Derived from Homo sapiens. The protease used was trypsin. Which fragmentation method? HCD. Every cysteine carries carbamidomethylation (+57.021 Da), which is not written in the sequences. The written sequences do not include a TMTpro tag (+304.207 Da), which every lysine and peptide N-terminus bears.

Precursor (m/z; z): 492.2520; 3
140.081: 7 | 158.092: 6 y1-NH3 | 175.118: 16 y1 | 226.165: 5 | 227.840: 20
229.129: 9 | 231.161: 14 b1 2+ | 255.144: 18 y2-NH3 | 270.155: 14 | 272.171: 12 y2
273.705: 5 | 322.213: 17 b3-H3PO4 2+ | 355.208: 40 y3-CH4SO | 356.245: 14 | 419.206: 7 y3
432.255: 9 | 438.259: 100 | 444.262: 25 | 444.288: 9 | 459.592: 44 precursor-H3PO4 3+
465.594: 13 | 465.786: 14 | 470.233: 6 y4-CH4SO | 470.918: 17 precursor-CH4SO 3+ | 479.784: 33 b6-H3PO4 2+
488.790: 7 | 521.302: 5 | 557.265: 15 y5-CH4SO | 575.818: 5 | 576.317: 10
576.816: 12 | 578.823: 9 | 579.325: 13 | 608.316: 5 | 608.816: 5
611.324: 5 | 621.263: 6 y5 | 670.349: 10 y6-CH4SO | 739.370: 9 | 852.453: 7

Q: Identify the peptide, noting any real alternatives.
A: RIS[Phospho]LSDM[Oxidation]PR 98%

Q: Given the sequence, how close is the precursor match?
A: Theoretical m/z 492.2518; mass error +0.4 ppm.

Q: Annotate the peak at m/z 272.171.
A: The peak at m/z 272.171 comes from y2, that is, the last 2 residues (PR), charge 1+.